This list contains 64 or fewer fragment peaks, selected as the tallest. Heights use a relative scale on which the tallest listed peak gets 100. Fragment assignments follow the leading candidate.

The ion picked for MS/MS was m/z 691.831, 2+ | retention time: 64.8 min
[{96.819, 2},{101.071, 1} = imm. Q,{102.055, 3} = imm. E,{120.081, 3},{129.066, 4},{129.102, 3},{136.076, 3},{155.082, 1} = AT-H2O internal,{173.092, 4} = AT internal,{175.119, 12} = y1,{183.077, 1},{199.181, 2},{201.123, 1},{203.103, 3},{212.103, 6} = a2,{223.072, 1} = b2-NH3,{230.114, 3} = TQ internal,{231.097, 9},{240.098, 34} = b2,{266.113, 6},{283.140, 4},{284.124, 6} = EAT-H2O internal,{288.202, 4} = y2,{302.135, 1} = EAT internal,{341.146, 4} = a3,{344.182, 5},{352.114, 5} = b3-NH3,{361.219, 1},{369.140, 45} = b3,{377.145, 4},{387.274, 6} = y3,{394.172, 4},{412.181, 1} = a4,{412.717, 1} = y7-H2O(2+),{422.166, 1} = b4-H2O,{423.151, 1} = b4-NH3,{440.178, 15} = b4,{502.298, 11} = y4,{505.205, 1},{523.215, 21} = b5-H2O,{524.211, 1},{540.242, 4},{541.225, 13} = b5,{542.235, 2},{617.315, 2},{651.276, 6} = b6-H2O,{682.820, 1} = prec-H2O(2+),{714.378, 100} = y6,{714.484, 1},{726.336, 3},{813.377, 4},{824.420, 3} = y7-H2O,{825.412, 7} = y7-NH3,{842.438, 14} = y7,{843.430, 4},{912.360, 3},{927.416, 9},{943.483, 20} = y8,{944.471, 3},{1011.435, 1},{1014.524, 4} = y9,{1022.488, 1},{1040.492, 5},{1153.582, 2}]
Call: (-17.03)-QQEATQPDDVIR
Match probability: 99%
Modified residues: cyclisation to pyroglutamate on the N-terminus | Calculated monoisotopic mass: 1381.6474 Da | Explained intensity: 77% | Cleavages seen: 9 of 11 | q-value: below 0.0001 | Protein match: Uncharacterized protein YncE (yncE, Q8X9X2) | Neutral mass: 1381.647 Da | Order not shown by the fragments: Q1-Q2, P7-D8

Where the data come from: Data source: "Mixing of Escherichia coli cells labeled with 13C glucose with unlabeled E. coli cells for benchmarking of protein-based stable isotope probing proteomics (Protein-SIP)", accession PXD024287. This one is from Escherichia coli. The sample: strain: K-12; material: cell pellet; medium: M9 minimal medium with glucose. The digesting enzyme was trypsin. Precursors were fragmented using HCD; instrument: Q Exactive Plus.